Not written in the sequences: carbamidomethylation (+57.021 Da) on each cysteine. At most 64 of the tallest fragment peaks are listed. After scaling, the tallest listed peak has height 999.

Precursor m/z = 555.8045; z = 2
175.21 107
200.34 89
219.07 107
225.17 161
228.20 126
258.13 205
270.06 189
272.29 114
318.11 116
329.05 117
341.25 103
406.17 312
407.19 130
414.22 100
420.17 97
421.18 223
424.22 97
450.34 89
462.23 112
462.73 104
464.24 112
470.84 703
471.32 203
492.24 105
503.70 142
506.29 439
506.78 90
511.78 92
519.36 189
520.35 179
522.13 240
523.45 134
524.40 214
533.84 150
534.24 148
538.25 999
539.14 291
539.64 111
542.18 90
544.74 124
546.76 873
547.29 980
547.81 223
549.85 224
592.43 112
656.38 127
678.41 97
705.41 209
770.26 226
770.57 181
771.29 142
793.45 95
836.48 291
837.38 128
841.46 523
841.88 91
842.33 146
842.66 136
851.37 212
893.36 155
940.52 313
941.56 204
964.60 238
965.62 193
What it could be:
  VAVANHLMQK (0.99)
PTMs: none
Elemental formula: C48H83N15O13S
Precursor error: -6.4 ppm
Bond coverage: 9 of 9
Order not fixed by the main ion series: none
Peak labels: 258.13 = y(2)-NH3, 270.06 = b(3), 341.25 = b(4), 406.17 = y(3), 470.84 = y(8)++, 506.29 = y(9)++, 519.36 = y(4), 547.29 = precursor-H2O++, 592.43 = b(6), 656.38 = y(5), 705.41 = b(7), 770.26 = y(6), 836.48 = b(8), 837.38 = b(8) isotope, 841.46 = y(7), 940.52 = y(8), 941.56 = y(8) isotope, 964.60 = b(9)

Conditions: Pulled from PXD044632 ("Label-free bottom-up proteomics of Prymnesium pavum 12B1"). Sample origin: Prymnesium parvum. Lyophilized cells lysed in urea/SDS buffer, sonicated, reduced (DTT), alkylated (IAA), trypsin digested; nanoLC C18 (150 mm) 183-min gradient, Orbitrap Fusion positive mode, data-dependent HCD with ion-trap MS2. Experimental condition: strain: 12B1; material: lyophilized cell pellet; extract: tryptic peptides (urea/SDS lysate). Proteins were proteolysed with trypsin. Acquisition: CID on Orbitrap Fusion. MS2 resolution: low (0.5 m/z tolerance).